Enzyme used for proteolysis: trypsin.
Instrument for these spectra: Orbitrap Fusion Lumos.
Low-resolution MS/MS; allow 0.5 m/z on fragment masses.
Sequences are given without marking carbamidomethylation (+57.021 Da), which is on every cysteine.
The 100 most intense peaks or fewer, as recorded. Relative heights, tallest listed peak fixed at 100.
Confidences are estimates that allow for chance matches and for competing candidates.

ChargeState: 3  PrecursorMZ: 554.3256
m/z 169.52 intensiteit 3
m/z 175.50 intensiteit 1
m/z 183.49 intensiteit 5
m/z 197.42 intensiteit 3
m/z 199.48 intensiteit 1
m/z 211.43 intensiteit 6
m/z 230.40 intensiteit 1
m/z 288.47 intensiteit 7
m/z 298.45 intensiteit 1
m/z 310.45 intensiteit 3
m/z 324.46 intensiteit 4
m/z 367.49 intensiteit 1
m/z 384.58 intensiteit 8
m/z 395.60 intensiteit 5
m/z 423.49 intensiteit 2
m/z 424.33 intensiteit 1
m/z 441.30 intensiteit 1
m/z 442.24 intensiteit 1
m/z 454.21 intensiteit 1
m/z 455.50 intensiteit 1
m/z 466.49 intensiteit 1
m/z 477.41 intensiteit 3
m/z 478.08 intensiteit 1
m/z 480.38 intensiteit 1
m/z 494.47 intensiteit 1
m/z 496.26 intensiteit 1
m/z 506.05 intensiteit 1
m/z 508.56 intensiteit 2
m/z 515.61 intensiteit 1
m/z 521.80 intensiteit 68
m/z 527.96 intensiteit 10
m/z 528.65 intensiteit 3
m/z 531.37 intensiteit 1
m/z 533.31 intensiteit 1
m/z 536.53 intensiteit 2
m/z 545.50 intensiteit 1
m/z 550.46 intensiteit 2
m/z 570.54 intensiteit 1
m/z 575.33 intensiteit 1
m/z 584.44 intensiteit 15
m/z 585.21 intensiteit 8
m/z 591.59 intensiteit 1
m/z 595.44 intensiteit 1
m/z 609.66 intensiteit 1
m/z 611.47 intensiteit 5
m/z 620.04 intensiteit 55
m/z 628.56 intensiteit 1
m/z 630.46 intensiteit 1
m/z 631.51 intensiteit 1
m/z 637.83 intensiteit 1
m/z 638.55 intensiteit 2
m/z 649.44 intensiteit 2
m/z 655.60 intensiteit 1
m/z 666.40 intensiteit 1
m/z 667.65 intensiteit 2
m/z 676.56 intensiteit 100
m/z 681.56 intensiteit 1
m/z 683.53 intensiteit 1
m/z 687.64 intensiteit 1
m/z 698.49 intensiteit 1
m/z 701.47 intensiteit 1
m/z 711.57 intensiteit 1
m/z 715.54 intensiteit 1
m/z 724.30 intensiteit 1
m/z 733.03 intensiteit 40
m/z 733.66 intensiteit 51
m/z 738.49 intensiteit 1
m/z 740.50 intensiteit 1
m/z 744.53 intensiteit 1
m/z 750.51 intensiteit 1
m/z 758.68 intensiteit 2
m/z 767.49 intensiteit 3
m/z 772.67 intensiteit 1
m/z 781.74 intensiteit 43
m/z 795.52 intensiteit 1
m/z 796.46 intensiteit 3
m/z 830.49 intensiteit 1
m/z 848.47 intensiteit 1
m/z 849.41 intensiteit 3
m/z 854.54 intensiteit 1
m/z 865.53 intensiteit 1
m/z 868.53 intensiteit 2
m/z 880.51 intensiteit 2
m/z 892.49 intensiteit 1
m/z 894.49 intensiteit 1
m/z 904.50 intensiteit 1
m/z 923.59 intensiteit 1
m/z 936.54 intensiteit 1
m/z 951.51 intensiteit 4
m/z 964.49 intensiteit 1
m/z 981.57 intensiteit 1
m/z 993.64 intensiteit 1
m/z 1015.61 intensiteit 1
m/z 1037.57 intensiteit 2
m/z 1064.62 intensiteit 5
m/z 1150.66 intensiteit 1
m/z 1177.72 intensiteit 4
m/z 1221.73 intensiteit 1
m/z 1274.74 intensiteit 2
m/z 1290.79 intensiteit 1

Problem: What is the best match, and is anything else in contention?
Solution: VPLLALTADRPPELR
Assignment confidence: probable
Could also be: none found

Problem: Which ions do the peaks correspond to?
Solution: y_12++ at 676.56; y_14+++ at 521.80; y_11++ at 620.04; y_14++ at 781.74; y_13++ at 733.03; y_10++ at 584.44; y_9++ at 527.96; y_2 at 288.47; y_5 at 611.47; a_4 at 395.60; b_2 at 197.42; y_6 at 767.49; a_2 at 169.52; b_3 at 310.45; y_8++ at 477.41; b_4 at 423.49; b_4 13C at 424.33

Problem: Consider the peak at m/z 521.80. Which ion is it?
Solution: The m/z 521.80 peak is y_14+++, meaning the last 14 residues (PLLALTADRPPELR), charge 3+.

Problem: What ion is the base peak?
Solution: m/z 676.56 is y_12++: the last 12 residues (LALTADRPPELR), charge 2+.